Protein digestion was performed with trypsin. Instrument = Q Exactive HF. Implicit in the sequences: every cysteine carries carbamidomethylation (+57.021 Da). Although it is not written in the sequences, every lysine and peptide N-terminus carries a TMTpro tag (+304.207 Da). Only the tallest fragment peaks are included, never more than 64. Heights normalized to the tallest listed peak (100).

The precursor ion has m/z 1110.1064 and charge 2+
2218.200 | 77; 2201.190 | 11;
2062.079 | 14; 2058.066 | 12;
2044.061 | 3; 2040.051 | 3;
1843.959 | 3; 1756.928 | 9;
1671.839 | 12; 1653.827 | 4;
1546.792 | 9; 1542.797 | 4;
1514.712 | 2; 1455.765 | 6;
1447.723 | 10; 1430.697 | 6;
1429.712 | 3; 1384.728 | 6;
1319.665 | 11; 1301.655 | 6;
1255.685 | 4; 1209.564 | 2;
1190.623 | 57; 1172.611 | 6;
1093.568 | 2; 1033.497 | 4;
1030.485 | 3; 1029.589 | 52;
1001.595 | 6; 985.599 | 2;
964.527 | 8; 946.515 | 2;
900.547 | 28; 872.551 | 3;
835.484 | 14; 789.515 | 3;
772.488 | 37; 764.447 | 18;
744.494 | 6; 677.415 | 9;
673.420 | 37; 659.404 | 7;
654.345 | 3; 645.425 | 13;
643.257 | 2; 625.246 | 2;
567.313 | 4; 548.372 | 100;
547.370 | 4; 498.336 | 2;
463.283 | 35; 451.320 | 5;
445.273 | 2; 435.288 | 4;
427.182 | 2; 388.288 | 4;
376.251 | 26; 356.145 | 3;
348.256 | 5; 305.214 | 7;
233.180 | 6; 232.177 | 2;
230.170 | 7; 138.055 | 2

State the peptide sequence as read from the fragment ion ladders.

Neutral precursor mass: 2218.198 Da, from m/z 1110.1064 at charge 2+.

y ladder, starting at 19.018 for water plus a proton, read from the C-terminus:
y1 451.320: +432.302 = K(+304.21)
y2 548.372: +97.052 = P
y3 677.415: +129.043 = E
y4 764.447: +87.032 = S
y5 835.484: +71.037 = A
y6 964.527: +129.043 = E
y7 1093.568: +129.041 = E
y8 1190.623: +97.055 = P
y9 1319.665: +129.042 = E
y10 1447.723: +128.058 = Q
y11 1546.792: +99.069 = V
y13 1756.928: +210.136 = maybe L/I + P; order not shown
y14 1843.959: +87.031 = S
Last y ion to whole peptide (MH+): 375.25 = A with the terminal +304.21

b ions: N-terminus first, starting mass one proton (1.007):
b1 376.251: +375.244 = A with the terminal +304.21
b2 463.283: +87.032 = S
b4 673.420: +210.137 = maybe L/I + P; order not shown
b5 772.488: +99.068 = V
b6 900.547: +128.059 = Q
b7 1029.589: +129.042 = E
b9 1255.685: +226.096 = maybe E + P; order not shown
b10 1384.728: +129.043 = E
b11 1455.765: +71.037 = A
b12 1542.797: +87.032 = S
b13 1671.839: +129.042 = E
Mass difference, last b ion to MH+ minus H2O: 529.36 = maybe K(+304.21) + P; order not shown

Partial sequence: AS<gap 210.137>VQEPEEASEPK.

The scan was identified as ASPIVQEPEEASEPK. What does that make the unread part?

- PI: calculated 210.137, observed 210.137
The whole peptide comes to 2218.198 Da, against 2218.198 measured.

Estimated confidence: 99%
What each peak is: 548.37 y2; 1190.62 y8; 1029.59 b7; 772.49 b5; 673.42 b4; 463.28 b2; 900.55 b6; 376.25 b1; 764.45 y4; 835.48 y5; 645.43 a4; 1671.84 b13; 1319.67 y9; 1447.72 y10; 1756.93 y13; 1546.79 y11; 677.42 y3; 964.53 y6; 305.21 intact tag; 659.40 y3-H2O; 1455.77 b11; 1001.60 a7; 1172.61 y8-H2O; 1301.66 y9-H2O; 1384.73 b10; 744.49 a5; 1430.70 y10-NH3; 348.26 a1; 451.32 y1; 1255.69 b9; 567.31 int. PIVQE; 1653.83 b13-H2O; 435.29 a2; 1542.80 b12; 1843.96 y14; 872.55 a6; 356.15 int. EPE; 1429.71 y10-H2O; 427.18 int. PEEA; 1093.57 y7; 643.26 int. PEEASE; 445.27 b2-H2O; 946.52 y6-H2O